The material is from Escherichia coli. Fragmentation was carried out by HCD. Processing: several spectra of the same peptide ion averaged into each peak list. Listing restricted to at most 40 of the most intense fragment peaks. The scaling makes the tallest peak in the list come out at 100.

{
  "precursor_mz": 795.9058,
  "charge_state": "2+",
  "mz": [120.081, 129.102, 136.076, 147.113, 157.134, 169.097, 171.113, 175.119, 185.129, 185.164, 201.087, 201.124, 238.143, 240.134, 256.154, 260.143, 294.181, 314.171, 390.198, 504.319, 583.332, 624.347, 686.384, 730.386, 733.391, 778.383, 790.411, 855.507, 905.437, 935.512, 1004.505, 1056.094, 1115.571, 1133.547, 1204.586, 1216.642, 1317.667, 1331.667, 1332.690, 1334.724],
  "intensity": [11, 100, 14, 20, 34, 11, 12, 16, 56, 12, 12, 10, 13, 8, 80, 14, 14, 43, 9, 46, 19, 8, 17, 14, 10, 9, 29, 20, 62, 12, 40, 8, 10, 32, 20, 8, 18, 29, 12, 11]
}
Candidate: MKN(deam)TELEQLINEK (85%); alternatively MKNTELEQ(deam)LINEK (5%)
PTMs: deamidation on N3
Calculated mass: 1589.7971 Da
Bond coverage: 5 of 12
Protein: GTP cyclohydrolase 1 type 2 homolog (ybgI, P0AFP6)
Location: 1-13
Peak labels (best match): y1+ 147.113 | y3+ 390.198 | y10+ 1216.642 | y11+ 1331.667 | y12++ 730.386 | b2+ 260.143 | y1-H2O+ 129.102 | y11+ M+1 1332.690